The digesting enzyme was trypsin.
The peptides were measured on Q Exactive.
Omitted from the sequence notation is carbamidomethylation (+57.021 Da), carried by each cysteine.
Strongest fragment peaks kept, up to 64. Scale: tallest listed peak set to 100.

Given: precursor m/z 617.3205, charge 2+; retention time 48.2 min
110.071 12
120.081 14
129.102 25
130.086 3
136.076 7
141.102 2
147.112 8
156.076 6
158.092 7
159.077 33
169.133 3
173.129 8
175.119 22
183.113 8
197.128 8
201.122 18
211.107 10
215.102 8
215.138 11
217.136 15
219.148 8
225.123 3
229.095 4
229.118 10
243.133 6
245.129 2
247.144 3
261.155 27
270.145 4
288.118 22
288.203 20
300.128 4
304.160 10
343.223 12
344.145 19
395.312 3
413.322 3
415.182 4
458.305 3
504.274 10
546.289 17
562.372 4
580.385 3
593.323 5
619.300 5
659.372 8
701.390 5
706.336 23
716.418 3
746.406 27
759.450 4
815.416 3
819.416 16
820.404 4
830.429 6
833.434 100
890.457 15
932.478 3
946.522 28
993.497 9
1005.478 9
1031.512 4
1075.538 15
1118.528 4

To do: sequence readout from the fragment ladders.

Precursor at m/z 617.3205 and 2+, hence neutral mass 1232.626 Da.

y ladder from the C-terminus, baseline water + proton = 19.018:
y1 175.119: +156.101 = R
y2 304.160: +129.041 = E
y4 546.289: +242.129 = a gap (could be E + L/I, or K + N, in either order)
y5 659.372: +113.083 = L/I
y6 746.406: +87.034 = S
y7 833.434: +87.028 = S
y8 946.522: +113.088 = L/I
From: last y ion; to: whole peptide (MH+); difference: 287.11 = a gap (could be T + W, in either order)

Stepping through the b ions from the N-terminus, beginning from a proton (1.007):
b2 159.077: +158.070 = a gap (could be A + S, or G + T, in either order)
b3 288.118: +129.041 = E

Putting the steps together: <158.070>ELSSL<242.129>ER. This is not a full sequence. Each L may be isoleucine.

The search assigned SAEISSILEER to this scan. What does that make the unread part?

The gap of 158.070 is SA, calculated 158.069.
The gap of 242.129 is LE, calculated 242.127.
Calculated mass 1232.625 Da; observed 1232.626 Da.

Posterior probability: 0.99
Peak assignments:
833.434,y7
159.077,b2
946.522,y8
746.406,y6
175.119,y1
288.118,b3
546.289,y4
304.160,y2
659.372,y5
158.092,y1-NH3
815.416,y7-H2O